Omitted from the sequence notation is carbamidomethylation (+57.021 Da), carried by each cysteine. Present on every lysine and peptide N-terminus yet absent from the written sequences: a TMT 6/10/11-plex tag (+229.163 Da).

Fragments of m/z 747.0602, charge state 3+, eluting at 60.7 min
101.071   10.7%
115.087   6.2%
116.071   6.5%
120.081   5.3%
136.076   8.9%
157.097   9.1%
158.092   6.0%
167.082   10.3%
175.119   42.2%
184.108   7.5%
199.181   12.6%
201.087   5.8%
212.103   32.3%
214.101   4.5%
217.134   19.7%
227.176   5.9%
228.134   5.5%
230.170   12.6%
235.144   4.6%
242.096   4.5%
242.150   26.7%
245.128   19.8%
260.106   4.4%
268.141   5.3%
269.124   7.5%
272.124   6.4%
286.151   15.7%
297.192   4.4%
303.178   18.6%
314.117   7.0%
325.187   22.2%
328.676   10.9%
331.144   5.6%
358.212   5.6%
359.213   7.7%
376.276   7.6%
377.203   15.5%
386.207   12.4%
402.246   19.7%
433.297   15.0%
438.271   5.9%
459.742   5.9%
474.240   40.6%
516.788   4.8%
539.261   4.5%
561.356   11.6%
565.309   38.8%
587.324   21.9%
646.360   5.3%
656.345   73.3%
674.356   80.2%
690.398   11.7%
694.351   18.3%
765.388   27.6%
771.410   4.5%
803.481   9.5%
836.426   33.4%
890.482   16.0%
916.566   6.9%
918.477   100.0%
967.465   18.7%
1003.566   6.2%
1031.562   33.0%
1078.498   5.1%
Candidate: EDLSPFIIQMAAEYVQR
Conf.: near certain, 99%
Next best: none in contention
Calculated mass: 2238.1557 Da | Backbone bonds with an ion: 15 of 16 | Protein match: Nidogen-1 (Nid1, P10493) | Position in protein: 124-140 | Observed mass: 2238.159 Da | Residues the ladder does not order: I8-Q9
Fragment ions: y(1) (175.119) | y(2) (303.178) | y(3) (402.246) | y(4) (565.309) | y(5) (694.351) | y(6) (765.388) | y(7) (836.426) | y(8) (967.465) | b(1) (359.213) | b(2) (474.240) | b(3) (587.324) | b(4) (674.356) | b(5) (771.410) | b(6) (918.477) | b(7) (1031.562) | y(1)-NH3 (158.092) | y(2)-NH3 (286.151) | y(9)-NH3 (1078.498) | y(9)-H2O²⁺ (539.261) | b(4)-H2O (656.345) | a(4) (646.360) | a(6) (890.482) | a(7) (1003.566) | int II-CO (199.181) | int AE (201.087) | int PF-CO (217.134) | int II (227.176) | int VQ (228.134) | int IQ (242.150) | int PF (245.128) | int QM (260.106) | int AAE (272.124) | int QMA (331.144) | int PFI (358.212) | imm. Q (101.071) | imm. F (120.081) | imm. Y (136.076) | cleaved tag (230.170)

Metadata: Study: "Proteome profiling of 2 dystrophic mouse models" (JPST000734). Species of origin: Mus musculus. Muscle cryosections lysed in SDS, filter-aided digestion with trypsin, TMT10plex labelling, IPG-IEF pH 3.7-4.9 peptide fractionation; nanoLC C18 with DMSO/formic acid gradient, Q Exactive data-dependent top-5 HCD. Sample conditions: strain: C57BL/6 background; material: tibialis anterior muscle; health: mixed: healthy and Duchenne muscular dystrophy models; time: 80 weeks of age; multiplexed genotypes: wild type, mdx, mdx52 (3 mice each); fraction: IEF fraction 19. The protease used was trypsin. Data were collected with HCD fragmentation on Q Exactive.